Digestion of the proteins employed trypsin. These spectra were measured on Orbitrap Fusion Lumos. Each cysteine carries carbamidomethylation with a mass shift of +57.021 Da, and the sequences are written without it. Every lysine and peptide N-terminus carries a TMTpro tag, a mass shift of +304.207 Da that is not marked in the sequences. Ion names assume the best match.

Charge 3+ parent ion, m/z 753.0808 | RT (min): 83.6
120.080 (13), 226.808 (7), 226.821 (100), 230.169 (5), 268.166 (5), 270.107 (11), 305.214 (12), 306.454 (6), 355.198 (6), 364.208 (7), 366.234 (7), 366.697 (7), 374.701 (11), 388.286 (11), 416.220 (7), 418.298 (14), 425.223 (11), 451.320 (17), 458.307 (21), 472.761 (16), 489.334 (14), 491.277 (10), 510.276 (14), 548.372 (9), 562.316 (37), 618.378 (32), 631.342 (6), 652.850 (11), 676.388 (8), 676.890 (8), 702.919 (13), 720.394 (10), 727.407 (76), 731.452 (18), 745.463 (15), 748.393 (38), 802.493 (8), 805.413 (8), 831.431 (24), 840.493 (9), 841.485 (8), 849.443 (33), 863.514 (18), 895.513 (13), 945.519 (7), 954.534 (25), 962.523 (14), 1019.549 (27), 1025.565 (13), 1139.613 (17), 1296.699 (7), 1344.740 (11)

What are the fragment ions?
458.307  y4
727.407  y7
364.208  y7(2+)
840.493  y8
954.534  y9
1025.565  y10
1139.613  y11
491.277  b2
562.316  b3
748.393  b4
849.443  b5
962.523  b6
1019.549  b7
831.431  b5-H2O
720.394  a4
268.166  LPG internal
270.107  PGD internal
305.214  intact tag

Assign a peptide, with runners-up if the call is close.
1. DAAWTLGVNANLPGDIAVR	confident

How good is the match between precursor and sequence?
m/z calculated: 753.0802. Resulting error: +0.8 ppm.

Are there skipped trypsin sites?
Zero missed sites.

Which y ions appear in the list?
y4, y7, y8, y9, y10 and y11.